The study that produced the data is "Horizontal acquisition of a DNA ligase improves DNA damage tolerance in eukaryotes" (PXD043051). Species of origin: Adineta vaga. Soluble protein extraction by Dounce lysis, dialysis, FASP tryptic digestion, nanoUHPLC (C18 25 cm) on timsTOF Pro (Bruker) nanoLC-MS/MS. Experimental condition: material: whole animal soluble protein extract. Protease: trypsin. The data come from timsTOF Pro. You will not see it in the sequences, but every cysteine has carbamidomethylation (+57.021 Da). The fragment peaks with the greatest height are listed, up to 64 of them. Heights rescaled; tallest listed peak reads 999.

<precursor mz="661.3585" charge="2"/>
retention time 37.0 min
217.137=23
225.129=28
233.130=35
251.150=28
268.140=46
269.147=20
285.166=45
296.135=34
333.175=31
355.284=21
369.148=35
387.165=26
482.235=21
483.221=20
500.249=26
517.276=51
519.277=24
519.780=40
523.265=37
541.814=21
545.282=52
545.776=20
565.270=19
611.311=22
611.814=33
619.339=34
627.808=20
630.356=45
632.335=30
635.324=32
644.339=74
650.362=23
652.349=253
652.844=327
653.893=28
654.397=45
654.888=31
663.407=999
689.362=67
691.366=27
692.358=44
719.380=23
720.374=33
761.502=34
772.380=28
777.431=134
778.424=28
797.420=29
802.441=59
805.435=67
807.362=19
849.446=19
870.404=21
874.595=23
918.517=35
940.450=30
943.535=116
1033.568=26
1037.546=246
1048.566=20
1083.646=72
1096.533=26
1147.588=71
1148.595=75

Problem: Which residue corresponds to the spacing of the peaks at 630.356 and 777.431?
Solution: Measured gap 147.075 versus residue mass 147.068: a match to phenylalanine (F).

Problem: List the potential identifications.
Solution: QRPYFILNDR 99%

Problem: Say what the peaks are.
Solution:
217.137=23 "unassigned"
225.129=28 "unassigned"
233.130=35 "unassigned"
251.150=28 "unassigned"
268.140=46 "b2-NH3"
269.147=20 "unassigned"
285.166=45 "b2"
296.135=34 "unassigned"
333.175=31 "unassigned"
355.284=21 "unassigned"
369.148=35 "unassigned"
387.165=26 "y3-NH3"
482.235=21 "unassigned"
483.221=20 "unassigned"
500.249=26 "y4-NH3"
517.276=51 "y4"
519.277=24 "y8^2"
519.780=40 "unassigned"
523.265=37 "unassigned"
541.814=21 "unassigned"
545.282=52 "b4"
545.776=20 "unassigned"
565.270=19 "unassigned"
611.311=22 "unassigned"
611.814=33 "unassigned"
619.339=34 "unassigned"
627.808=20 "unassigned"
630.356=45 "y5"
632.335=30 "unassigned"
635.324=32 "unassigned"
644.339=74 "unassigned"
650.362=23 "unassigned"
652.349=253 "precursor-H2O^2"
652.844=327 "precursor-NH3^2"
653.893=28 "unassigned"
654.397=45 "unassigned"
654.888=31 "unassigned"
663.407=999 "unassigned"
689.362=67 "unassigned"
691.366=27 "unassigned"
692.358=44 "b5"
719.380=23 "unassigned"
720.374=33 "unassigned"
761.502=34 "unassigned"
772.380=28 "unassigned"
777.431=134 "y6"
778.424=28 "unassigned"
797.420=29 "unassigned"
802.441=59 "unassigned"
805.435=67 "b6"
807.362=19 "unassigned"
849.446=19 "unassigned"
870.404=21 "unassigned"
874.595=23 "unassigned"
918.517=35 "b7"
940.450=30 "unassigned"
943.535=116 "unassigned"
1033.568=26 "unassigned"
1037.546=246 "y8"
1048.566=20 "unassigned"
1083.646=72 "unassigned"
1096.533=26 "unassigned"
1147.588=71 "b9"
1148.595=75 "b9+i"

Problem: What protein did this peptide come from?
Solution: nicotinamidase (XAT740_LOCUS4683, A0A813V1U7, Adineta ricciae), residues 66 to 75; the same sequence is also encoded elsewhere (other genes: 1).

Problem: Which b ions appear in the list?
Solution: b2, b4, b5, b6, b7 and b9.

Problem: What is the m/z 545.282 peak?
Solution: The signal at m/z 545.282 is annotated b4: the first 4 residues (QRPY), charge 1+.

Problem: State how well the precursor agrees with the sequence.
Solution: The m/z calculates to 661.3542, so the error is +6.5 ppm.